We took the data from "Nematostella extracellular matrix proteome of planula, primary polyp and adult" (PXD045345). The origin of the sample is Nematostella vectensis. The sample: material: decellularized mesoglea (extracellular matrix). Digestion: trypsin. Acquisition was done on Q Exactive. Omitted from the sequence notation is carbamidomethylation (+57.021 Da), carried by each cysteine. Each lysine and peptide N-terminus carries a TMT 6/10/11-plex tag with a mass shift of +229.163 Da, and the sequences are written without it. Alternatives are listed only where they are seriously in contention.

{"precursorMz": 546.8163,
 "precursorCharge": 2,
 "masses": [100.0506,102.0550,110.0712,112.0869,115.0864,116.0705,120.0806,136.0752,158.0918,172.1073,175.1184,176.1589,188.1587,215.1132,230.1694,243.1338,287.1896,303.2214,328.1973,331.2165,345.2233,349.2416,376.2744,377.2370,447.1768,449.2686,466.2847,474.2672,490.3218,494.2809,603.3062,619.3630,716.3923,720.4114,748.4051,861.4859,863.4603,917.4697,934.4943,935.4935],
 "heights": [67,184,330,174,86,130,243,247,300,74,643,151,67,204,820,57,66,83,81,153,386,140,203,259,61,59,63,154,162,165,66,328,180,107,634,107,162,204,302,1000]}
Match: FLEELGR (near certain, 99%)
Molecular formula: C47[13C]4H82N11[15N]O14; Monoisotopic mass: 1091.6178 Da; Precursor error: +0.2 ppm; Explained intensity: 59%; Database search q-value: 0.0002; Protein's organism: Nematostella vectensis; Observed mass: 1091.618 Da
Fragment ions:
- 230.1694: intact tag
- 175.1184: y1
- 748.4051: b4
- 345.2233: y3
- 619.3630: b3
- 158.0918: y1-NH3
- 377.2370: b1
- 120.0806: imm F
- 215.1132: y2-NH3
- 102.0550: imm E
- 716.3923: y6
- 112.0869: imm R-NH3
- 490.3218: b2
- 474.2672: y4
- 349.2416: a1
- 720.4114: a4
- 861.4859: b5
- 328.1973: y3-NH3
- 603.3062: y5
- 243.1338: int LE